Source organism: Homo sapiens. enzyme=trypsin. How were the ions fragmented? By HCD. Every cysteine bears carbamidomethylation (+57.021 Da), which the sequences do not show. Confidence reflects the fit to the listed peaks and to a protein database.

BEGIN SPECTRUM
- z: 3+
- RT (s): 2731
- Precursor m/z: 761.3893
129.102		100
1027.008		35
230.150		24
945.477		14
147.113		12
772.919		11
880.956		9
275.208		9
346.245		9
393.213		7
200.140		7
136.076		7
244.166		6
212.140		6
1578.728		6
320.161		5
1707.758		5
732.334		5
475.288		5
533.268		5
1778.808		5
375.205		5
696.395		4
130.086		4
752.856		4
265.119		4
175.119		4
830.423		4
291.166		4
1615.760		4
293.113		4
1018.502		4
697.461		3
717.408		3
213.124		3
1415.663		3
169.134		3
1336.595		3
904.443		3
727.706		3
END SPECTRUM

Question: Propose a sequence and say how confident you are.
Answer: TKYETDAIQRTEELEEAKK
Match confidence: near certain
Competing matches: none close

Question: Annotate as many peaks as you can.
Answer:
m/z 129.102: y1-H2O
m/z 130.086: y1-NH3
m/z 136.076: immonium Y
m/z 147.113: y1
m/z 200.140: int. AK
m/z 212.140: b2-H2O
m/z 213.124: b2-NH3
m/z 230.150: b2
m/z 265.119: int. YE-CO
m/z 275.208: y2
m/z 293.113: int. YE
m/z 346.245: y3
m/z 375.205: b3-H2O
m/z 393.213: b3
m/z 475.288: y4
m/z 717.408: y6
m/z 727.706: y18+++
m/z 772.919: y13++
m/z 880.956: y15++
m/z 904.443: b15++
m/z 945.477: y16++
m/z 1018.502: y17-NH3++
m/z 1027.008: y17++